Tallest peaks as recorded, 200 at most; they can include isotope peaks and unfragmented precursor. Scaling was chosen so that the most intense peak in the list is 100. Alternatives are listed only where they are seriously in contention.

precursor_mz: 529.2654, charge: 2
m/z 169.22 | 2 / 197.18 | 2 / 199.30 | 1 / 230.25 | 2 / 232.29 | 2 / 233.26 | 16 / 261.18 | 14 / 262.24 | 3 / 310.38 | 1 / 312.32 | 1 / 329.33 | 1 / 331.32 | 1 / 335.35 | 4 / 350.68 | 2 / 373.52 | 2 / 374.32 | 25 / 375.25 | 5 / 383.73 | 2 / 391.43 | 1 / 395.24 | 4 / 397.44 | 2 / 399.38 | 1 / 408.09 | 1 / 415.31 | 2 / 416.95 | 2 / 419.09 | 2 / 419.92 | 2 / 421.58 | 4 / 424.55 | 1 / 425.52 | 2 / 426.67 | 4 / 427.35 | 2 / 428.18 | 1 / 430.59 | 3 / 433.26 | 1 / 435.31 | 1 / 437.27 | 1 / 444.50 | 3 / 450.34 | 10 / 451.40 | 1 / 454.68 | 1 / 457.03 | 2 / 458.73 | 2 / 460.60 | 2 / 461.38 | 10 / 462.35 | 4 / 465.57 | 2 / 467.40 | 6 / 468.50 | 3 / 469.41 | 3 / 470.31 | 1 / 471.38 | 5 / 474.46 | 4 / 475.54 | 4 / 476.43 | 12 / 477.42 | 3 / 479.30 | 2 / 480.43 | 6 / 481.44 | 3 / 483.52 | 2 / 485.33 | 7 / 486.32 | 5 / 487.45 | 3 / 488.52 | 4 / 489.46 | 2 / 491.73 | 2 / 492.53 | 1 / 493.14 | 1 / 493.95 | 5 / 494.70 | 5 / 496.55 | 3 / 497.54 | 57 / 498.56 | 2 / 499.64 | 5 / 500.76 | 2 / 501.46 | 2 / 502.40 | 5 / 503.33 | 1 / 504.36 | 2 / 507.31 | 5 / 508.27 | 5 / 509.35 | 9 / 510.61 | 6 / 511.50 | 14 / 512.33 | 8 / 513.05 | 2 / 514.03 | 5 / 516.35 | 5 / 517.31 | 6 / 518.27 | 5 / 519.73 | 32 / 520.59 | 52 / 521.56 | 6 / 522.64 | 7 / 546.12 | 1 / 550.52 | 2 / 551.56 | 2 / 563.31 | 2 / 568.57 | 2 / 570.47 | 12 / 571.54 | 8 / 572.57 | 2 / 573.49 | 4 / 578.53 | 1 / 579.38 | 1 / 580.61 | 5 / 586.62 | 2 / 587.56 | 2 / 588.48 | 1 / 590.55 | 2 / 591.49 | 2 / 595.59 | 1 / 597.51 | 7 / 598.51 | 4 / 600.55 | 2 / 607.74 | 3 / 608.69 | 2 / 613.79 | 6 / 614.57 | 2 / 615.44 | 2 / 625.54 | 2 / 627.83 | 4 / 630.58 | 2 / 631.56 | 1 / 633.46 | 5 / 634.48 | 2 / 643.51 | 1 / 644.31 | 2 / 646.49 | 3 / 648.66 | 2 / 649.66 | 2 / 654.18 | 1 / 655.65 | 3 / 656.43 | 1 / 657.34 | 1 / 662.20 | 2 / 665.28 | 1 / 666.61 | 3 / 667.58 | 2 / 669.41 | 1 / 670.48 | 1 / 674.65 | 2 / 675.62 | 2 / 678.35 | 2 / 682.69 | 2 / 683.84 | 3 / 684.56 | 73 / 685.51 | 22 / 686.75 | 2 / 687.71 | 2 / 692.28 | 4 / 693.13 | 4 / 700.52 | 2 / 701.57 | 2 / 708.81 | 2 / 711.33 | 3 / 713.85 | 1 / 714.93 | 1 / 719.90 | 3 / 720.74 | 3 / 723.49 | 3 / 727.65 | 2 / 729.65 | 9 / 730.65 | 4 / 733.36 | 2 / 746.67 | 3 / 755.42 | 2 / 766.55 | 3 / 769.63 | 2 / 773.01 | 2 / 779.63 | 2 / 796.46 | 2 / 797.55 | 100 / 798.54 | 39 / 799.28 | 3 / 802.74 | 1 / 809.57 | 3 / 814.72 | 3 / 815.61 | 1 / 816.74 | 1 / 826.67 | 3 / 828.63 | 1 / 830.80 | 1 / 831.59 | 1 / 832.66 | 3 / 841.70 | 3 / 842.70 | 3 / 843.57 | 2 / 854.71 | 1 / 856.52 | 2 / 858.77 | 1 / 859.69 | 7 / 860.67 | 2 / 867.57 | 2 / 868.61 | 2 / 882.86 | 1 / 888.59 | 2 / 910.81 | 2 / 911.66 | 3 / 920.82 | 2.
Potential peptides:
#1 M(+15.99)IISFDSTK	0.99
Mods: oxidation on M1
Explained intensity: 38%
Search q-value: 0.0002
Precursor neutral mass: 1056.516 Da
Fragment assignments:
y7+ 797.55
y6+ 684.56
p-H2O++ 520.59
y7+ isotope 798.54
b3+ 374.32
y6+ isotope 685.51
a2+ 233.26
b2+ 261.18
y4+ 450.34
b4+ 461.38
b3+ isotope 375.25
y3+ 335.35
b4+ isotope 462.35
b6+ 723.49
y4+ isotope 451.40

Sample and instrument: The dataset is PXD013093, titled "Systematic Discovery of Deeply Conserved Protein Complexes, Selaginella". Organism of origin: Selaginella moellendorffii. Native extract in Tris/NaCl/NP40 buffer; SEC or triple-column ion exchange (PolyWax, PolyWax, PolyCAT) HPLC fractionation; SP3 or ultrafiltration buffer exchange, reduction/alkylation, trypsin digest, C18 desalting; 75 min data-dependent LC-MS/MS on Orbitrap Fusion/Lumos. Sample details: run type: fraction series; material: green tissue; extract: native protein extract, size exclusion chromatography; fraction: SEC fraction 12. Digestion enzyme: trypsin. The instrument used was Orbitrap Fusion Lumos. Fragments were measured at unit resolution, so match them within 0.5 m/z.